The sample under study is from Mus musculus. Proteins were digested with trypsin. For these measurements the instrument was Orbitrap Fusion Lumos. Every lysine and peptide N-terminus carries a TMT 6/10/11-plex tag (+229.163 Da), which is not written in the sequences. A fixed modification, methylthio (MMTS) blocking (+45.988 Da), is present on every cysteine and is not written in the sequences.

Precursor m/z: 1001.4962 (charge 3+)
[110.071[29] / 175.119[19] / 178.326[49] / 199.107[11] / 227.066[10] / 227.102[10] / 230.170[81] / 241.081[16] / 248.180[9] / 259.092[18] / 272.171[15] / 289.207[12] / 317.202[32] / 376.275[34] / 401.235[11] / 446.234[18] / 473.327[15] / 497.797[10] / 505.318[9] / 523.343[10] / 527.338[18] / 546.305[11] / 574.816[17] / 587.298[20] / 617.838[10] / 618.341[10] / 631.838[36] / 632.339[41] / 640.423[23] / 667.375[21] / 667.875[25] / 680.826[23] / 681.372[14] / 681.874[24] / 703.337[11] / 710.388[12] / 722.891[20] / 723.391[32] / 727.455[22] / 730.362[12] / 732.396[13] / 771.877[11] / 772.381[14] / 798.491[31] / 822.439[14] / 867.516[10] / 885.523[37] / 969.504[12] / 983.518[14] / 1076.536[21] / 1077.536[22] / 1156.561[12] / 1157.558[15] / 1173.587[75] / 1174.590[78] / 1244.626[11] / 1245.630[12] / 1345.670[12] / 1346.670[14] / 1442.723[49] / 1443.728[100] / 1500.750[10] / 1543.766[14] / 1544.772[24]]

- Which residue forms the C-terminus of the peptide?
  That is arginine (R).

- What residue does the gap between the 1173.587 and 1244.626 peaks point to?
  The interval measures 71.039 and matches alanine (A), residue mass 71.037.

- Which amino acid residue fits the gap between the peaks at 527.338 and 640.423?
  The residue matching the gap of 113.085 is leucine or isoleucine (L/I), residue mass 113.084.

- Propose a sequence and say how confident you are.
  SPLLSASHS[Phospho]GNVTPTAPPYLQESSPR (95%)

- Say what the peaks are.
  * 175.119 = y1
* 272.171 = y2
* 446.234 = y4
* 703.337 = y6
* 1076.536 = y9
* 1173.587 = y10
* 587.298 = y10++
* 1244.626 = y11
* 1345.670 = y12
* 1442.723 = y13
* 1543.766 = y14
* 317.202 = b1
* 527.338 = b3
* 640.423 = b4
* 727.455 = b5
* 798.491 = b6
* 885.523 = b7
* 680.826 = b11++
* 730.362 = b12++
* 1156.561 = y10-NH3
* 867.516 = b7-H2O
* 546.305 = b9-H3PO4++
* 574.816 = b10-H3PO4++
* 631.838 = b11-H3PO4++
* 681.372 = b12-H3PO4++
* 771.877 = b13-H2O++
* 289.207 = a1
* 199.107 = int(TP)
* 110.071 = imm. H
* 230.170 = cleaved tag
* 632.339 = b11-H3PO4++ isotope
* 772.381 = b13-H2O++ isotope
* 1077.536 = y9 isotope
* 1157.558 = y10-NH3 isotope
* 1174.590 = y10 isotope
* 1245.630 = y11 isotope
* 1346.670 = y12 isotope
* 1544.772 = y14 isotope

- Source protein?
  Type 2 phosphatidylinositol 4,5-bisphosphate 4-phosphatase (Pip4p2, Q9CZX7), residues 10 to 35.